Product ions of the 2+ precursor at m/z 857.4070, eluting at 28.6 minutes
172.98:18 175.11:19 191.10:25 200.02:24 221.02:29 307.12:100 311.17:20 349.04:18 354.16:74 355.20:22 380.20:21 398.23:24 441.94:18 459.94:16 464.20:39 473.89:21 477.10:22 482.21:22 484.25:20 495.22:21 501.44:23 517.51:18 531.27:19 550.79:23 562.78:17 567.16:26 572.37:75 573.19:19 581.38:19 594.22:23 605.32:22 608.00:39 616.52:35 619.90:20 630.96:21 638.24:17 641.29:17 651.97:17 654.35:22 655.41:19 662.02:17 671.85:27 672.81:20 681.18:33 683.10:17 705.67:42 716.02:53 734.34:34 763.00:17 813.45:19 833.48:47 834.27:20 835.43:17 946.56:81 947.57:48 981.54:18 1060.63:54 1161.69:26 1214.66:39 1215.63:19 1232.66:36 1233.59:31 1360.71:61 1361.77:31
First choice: IEHPQEVINTAQYGD
Match confidence: secure, 99%
PTMs: none
Elemental formula: C74H112N20O27
Precursor mass error: -0.7 ppm
Intensity explained: 41%
Species: Ruminiclostridium cellulolyticum
What each peak is: y(2) 191.10 | y(3) 354.16 | y(3) 13C 355.20 | b(3) 380.20 | y(4)-H2O 464.20 | b(8)++ 473.89 | y(4) 482.21 | b(10)++ 581.38 | b(5) 605.32 | y(6) 654.35 | b(6) 734.34 | b(7) 833.48 | b(8) 946.56 | b(8) 13C 947.57 | b(9) 1060.63 | b(10) 1161.69 | b(11)-H2O 1214.66 | b(11) 1232.66 | b(11) 13C 1233.59 | b(12) 1360.71 | b(12) 13C 1361.77

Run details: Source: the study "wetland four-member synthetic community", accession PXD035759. Sample details: organism: Ruminiclostridium cellulolyticum + Desulfovibrio vulgaris + Methanospirillum hungatei + Methanosaeta concilii; strain: H10 + Hildenborough + JF-1 + GP6; material: cells (quad-culture cell pellet); medium: modified VM medium with 10 g/L cellulose. The digestion used trypsin. Instrument: LTQ Orbitrap Elite, HCD. Fragment m/z values are accurate only to about 0.5.